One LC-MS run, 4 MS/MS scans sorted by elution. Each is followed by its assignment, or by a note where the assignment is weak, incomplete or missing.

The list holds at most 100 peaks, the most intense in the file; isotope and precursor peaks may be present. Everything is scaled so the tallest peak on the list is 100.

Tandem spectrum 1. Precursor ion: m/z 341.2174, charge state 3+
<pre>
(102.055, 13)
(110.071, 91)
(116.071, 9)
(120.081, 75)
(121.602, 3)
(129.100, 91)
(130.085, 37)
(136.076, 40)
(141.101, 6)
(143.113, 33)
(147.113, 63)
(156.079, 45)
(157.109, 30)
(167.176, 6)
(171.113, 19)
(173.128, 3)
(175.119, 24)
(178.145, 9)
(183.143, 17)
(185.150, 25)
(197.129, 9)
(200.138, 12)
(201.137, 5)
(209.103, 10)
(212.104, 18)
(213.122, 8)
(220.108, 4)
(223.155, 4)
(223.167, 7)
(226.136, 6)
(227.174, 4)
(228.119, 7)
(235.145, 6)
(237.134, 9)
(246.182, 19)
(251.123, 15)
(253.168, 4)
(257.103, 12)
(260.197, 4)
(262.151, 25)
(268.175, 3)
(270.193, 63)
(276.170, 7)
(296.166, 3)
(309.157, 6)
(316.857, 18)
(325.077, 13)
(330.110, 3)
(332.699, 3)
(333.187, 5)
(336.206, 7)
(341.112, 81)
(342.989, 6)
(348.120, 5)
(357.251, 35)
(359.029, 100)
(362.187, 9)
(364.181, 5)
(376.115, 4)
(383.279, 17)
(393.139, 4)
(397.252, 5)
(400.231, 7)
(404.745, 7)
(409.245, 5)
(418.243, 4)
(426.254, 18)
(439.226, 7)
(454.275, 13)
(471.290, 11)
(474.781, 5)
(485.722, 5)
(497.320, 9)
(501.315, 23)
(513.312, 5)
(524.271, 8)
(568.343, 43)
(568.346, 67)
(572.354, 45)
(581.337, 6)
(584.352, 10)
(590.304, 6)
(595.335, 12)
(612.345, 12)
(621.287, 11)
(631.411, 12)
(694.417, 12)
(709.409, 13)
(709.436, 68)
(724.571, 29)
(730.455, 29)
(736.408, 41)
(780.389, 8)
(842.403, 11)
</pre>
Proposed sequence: RIKHEIPK via the M+1 peak
Match confidence: speculative
Measured neutral mass: 1020.630 Da (M+1 peak)
Identified fragments:
  102.055 immonium E
  110.071 immonium H
  130.085 y1-NH3+
  147.113 y1+
  253.168 b2-NH3+
  268.175 b4++
  270.193 b2+
  332.699 b5++
  357.251 y3+

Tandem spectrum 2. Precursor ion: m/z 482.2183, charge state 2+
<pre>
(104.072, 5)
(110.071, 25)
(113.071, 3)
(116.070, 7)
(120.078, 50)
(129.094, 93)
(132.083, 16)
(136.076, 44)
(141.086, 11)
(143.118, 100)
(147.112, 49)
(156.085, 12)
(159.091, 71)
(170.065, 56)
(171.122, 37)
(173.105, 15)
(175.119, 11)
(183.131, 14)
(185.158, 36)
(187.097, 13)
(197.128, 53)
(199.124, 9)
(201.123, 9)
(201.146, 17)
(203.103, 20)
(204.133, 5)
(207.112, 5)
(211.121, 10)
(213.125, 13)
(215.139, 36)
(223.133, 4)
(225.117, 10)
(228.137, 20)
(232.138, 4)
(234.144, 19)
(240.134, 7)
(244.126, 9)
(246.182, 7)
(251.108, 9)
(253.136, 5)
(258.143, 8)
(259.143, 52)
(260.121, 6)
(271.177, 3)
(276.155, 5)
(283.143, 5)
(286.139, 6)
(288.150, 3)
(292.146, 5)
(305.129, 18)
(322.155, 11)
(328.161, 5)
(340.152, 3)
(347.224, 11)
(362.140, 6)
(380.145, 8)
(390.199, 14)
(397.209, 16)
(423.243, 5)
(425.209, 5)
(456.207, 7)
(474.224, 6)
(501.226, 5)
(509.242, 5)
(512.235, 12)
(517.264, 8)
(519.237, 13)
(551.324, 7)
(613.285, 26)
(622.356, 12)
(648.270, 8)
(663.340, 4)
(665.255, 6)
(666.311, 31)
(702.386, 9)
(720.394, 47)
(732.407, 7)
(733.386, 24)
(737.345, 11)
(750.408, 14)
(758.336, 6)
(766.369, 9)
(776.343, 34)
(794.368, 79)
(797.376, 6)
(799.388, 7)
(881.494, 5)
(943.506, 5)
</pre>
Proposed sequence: WYTDYSK via the M+1 peak
Match confidence: good
Theoretical neutral mass: 961.4181 Da
Intensity explained: 19%
Measured neutral mass: 962.422 Da (M+1 peak)
Order not shown by the fragments: none
Identified fragments:
  136.076 immonium Y
  147.112 y1+
  159.091 immonium W
  234.144 y2+
  322.155 a2+
  397.209 y3+
  512.235 y4+
  613.285 y5+
  758.336 y6-H2O+
  776.343 y6+

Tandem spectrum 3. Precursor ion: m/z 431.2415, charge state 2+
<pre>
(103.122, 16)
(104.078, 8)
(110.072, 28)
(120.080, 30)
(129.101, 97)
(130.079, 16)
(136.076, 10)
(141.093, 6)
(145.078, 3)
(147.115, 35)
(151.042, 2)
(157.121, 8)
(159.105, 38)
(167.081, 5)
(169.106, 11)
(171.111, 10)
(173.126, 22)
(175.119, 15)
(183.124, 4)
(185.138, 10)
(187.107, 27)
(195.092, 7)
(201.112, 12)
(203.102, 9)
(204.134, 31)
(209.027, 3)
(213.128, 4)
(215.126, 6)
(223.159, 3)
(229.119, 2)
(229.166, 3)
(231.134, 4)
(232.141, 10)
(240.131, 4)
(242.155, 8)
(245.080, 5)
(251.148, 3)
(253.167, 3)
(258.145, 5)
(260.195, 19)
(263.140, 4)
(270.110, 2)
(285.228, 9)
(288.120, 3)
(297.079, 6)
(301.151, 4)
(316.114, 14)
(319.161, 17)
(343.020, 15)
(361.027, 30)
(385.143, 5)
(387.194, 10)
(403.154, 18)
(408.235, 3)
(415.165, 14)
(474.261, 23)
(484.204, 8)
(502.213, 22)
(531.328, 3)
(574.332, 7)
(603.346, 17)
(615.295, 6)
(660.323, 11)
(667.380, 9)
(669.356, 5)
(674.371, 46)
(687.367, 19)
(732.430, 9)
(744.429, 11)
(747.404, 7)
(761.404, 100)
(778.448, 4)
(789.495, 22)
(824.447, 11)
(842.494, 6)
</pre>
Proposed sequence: VSAEDVIK via the M+1 peak
Match confidence: firm
Theoretical neutral mass: 859.4651 Da
Intensity explained: 39%
Measured neutral mass: 860.468 Da (M+1 peak)
Order not shown by the fragments: none
Identified fragments:
  129.101 y1-H2O+
  147.115 y1+
  187.107 b2+
  240.131 b3-H2O+
  258.145 b3+
  260.195 y2+
  270.110 int. SAE-H2O
  288.120 int. SAE
  316.114 int. AED
  387.194 b4+
  484.204 b5-H2O+
  502.213 b5+
  603.346 y5+
  674.371 y6+
  761.404 y7+

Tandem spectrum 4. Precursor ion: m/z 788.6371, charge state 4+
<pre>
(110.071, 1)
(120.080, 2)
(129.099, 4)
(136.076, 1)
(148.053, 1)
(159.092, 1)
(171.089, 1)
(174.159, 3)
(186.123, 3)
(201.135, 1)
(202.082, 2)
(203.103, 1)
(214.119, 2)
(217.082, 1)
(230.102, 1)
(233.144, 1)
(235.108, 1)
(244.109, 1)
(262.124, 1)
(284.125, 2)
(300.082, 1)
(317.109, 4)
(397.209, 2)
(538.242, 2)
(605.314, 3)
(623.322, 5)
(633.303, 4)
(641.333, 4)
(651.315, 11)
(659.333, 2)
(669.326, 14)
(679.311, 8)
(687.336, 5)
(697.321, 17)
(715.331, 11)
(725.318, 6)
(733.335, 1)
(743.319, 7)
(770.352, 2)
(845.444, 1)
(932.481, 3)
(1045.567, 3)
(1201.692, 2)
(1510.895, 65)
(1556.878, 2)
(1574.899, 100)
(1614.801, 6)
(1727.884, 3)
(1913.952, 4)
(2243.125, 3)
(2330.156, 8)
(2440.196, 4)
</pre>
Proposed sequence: SNDFNLQSTEVWLHSEADSSEKGDIVLK via the M+3 peak
Match confidence: good
Theoretical neutral mass: 3147.4997 Da
Intensity explained: 11%
Measured neutral mass: 3150.519 Da (M+3 peak)
Order not shown by the fragments: S1-N2, F4-Q7, T9-V11, H14-K28
Identified fragments:
  110.071 immonium H
  120.080 immonium F
  159.092 immonium W
  202.082 b2+
  300.082 b3-NH3+
  317.109 b3+
  1614.801 y15+
  1727.884 y16+
  1913.952 y17+
  2243.125 y20+
  2330.156 y21+
  2440.196 y22-H2O+

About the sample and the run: Proteins were digested with trypsin.